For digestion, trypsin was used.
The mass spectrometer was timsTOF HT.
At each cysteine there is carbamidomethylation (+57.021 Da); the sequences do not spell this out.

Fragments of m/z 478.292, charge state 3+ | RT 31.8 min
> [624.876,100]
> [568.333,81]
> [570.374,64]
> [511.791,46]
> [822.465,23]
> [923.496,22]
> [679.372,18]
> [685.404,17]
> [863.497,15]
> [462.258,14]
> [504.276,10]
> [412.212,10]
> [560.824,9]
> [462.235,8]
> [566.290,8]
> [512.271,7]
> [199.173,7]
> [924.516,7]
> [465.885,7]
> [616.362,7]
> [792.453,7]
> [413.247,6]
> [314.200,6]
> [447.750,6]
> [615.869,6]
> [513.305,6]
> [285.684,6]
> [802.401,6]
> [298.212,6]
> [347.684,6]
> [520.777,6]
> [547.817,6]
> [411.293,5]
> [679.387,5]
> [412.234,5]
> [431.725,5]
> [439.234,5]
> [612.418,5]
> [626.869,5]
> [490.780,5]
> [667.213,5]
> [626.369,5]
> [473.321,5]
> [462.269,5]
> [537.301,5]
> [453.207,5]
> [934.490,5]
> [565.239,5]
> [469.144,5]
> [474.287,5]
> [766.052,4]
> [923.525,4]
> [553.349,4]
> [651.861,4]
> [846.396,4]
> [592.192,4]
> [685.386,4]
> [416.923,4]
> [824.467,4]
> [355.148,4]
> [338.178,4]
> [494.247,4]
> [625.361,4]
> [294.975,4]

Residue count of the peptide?
It contains 13 residues.

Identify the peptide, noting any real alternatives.
ALLIVTHDPAVRK - very high, 99%

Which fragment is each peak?
285.684 y5++
298.212 b3
411.293 b4
416.923 y11+++
453.207 internal-VTHD
462.258 y8++
473.321 y4
511.791 y9++
553.349 y5-NH3
568.333 y10++
570.374 y5
615.869 y11-H2O++
616.362 y11-NH3++
624.876 y11++
685.404 y6
822.465 y7
863.497 b8
923.496 y8